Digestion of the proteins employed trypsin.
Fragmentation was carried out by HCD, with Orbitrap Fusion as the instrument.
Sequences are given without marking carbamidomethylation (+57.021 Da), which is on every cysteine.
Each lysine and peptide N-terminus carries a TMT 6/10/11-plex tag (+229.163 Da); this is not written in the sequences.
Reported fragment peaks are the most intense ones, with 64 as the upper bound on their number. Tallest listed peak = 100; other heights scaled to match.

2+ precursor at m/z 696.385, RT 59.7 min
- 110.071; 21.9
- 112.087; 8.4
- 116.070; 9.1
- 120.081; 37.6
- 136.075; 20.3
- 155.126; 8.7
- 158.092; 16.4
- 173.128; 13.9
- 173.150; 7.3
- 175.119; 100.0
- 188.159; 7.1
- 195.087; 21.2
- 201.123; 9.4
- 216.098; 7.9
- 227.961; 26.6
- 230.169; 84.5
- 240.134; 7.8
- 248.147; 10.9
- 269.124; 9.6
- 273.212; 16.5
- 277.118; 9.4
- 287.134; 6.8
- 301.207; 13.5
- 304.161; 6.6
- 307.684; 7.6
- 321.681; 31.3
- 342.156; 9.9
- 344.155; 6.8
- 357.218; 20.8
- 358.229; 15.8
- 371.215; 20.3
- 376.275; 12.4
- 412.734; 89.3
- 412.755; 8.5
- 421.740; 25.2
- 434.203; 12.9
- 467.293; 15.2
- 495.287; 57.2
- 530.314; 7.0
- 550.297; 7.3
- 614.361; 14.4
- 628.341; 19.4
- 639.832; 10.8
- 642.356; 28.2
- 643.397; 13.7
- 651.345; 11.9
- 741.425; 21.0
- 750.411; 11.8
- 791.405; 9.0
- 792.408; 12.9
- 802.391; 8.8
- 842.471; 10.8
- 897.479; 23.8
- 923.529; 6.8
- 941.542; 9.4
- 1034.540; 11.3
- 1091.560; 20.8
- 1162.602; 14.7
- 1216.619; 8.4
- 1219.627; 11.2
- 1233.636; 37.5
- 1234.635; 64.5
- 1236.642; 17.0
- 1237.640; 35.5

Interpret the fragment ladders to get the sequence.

The neutral mass of the precursor (m/z 696.385, 2+) is 1390.755 Da.

Start at 19.018 (water plus a proton) and follow the y series from the C-terminus:
y1 175.119: +156.101 = R
y2 304.161: +129.042 = E
y4 550.297: +246.136 = a gap consistent with F + V
y5 651.345: +101.048 = T
y6 750.411: +99.066 = V
y7 897.479: +147.068 = F
y8 1034.540: +137.061 = H
y9 1091.560: +57.020 = G
Remaining mass between the last y ion and MH+: 300.20 = A with the terminal +229.16

The b series goes from the N-terminus, and its starting value is a proton (1.007):
b1 301.207: +300.200 = A with the terminal +229.16
b2 358.229: +57.022 = G
b3 495.287: +137.058 = H
b4 642.356: +147.069 = F
b5 741.425: +99.069 = V
b6 842.471: +101.046 = T
b7 941.542: +99.071 = V
The gap from the last b ion to the whole peptide (MH+, less water) is 432.21, which corresponds to a gap that this step does not resolve

From b 941.542, y 304.161 and the neutral mass: 147.07 = F

AGHFVTVFER is the matched peptide, and its calculated mass is 1390.756 Da.

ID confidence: secure, 99%
Peak labels: [(110.071, "imm(H)"), (112.087, "imm(R-NH3)"), (120.081, "imm(F)"), (158.092, "y1-NH3"), (173.128, "int(VT-CO)"), (175.119, "y1"), (195.087, "int(GH)"), (201.123, "int(VT)"), (230.169, "intact tag"), (273.212, "a1"), (277.118, "int(FE)"), (287.134, "y2-NH3"), (301.207, "b1"), (304.161, "y2"), (342.156, "int(GHF)"), (358.229, "b2"), (371.215, "b5 2+"), (412.734, "b6-H2O 2+"), (421.740, "b6 2+"), (434.203, "y3-NH3"), (467.293, "a3"), (495.287, "b3"), (550.297, "y4"), (614.361, "a4"), (642.356, "b4"), (651.345, "y5"), (741.425, "b5"), (750.411, "y6"), (842.471, "b6"), (897.479, "y7"), (923.529, "b7-H2O"), (941.542, "b7"), (1034.540, "y8"), (1091.560, "y9")]